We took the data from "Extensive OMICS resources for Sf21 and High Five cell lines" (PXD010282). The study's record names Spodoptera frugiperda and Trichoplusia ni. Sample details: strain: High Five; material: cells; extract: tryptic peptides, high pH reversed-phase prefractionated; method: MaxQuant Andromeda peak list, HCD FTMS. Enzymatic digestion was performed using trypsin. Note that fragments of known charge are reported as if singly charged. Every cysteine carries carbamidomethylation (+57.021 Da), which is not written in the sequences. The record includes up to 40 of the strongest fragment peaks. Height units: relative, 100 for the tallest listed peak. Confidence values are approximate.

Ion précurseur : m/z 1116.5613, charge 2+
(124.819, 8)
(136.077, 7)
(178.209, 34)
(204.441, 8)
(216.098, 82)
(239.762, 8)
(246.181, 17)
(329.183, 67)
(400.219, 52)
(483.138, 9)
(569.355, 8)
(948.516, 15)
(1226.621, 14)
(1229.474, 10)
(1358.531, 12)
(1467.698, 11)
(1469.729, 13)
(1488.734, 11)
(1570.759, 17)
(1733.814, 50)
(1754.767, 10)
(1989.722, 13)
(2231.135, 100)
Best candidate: SQLAVYTDKYDEFQNALVK (confidence 99%)
Chemical formula: C101H154N24O33; Precursor error: -1.3 ppm; Intensity explained: 44%; Bonds covered: 6 of 18; Order not fixed by the main ion series: S1-Q2, V5-T7, D8-D11, E12-L17, V18-K19
Assignments:
- 216.098: b(2)
- 329.183: b(3)
- 400.219: b(4)
- 246.181: y(2)
- 948.516: y(8)
- 1469.729: y(12)
- 136.077: immonium Y